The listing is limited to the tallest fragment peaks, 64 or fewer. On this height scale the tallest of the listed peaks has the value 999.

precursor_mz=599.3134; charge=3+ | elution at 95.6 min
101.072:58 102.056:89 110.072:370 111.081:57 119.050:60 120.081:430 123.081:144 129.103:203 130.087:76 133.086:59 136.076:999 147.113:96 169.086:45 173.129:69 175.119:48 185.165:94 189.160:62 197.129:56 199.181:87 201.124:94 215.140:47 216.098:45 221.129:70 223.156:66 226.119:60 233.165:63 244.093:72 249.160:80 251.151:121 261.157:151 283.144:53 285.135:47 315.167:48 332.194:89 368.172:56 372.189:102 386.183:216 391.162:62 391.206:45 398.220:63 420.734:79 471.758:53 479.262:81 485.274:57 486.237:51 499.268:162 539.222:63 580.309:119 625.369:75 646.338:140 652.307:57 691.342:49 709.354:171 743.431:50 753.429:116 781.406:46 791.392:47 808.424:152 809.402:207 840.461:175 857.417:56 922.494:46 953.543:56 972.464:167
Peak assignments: 147.113 (y1+ +K) | 261.157 (y2+ +N) | 332.194 (y3+ +A) | 479.262 (y4+ +F) | 580.309 (y5+ +T) | 709.354 (y6+ +E) | 808.424 (y7+ +V) | 244.093 (b2+ +QD) | 391.162 (b3+ +F) | 129.103 (y1-H2O+) | 130.087 (y1-NH3+) | 315.167 (y3-NH3+) | 691.342 (y6-H2O+) | 791.392 (y7-NH3+) | 486.237 (b4-H2O+) | 857.417 (b6-H2O+) | 101.072 (a1+) | 216.098 (a2+) | 485.274 (internal-LK(+114.04)E) | 102.056 (imm(E)) | 120.081 (imm(F))
Proposed peptide: QDFLK(+114.04)EIVETFANK
P(correct): 99%
Alternative assignments: none in contention
Monoisotopic mass: 1794.9152 Da
Backbone bonds with an ion: 9 of 13
Protein: E3 SUMO-protein ligase RanBP2 (RANBP2, P49792)
Location: 366-379
Measured neutral mass: 1794.918 Da
Order not fixed by the main ion series: Q1-D2, L4-I7

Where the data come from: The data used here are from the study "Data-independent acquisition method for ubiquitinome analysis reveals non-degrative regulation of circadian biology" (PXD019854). Species: Homo sapiens. Experimental condition: strain: U2OS; material: cells; treatment: MG132 (proteasome inhibitor); dose: 10 µM; time: 4 h; medium: DMEM with 10% fetal bovine serum; extract: diGly (K-ε-GG) antibody enrichment; fraction: pool P1. enzyme=trypsin. The measurements used Q Exactive as the mass spectrometer and HCD for fragmentation.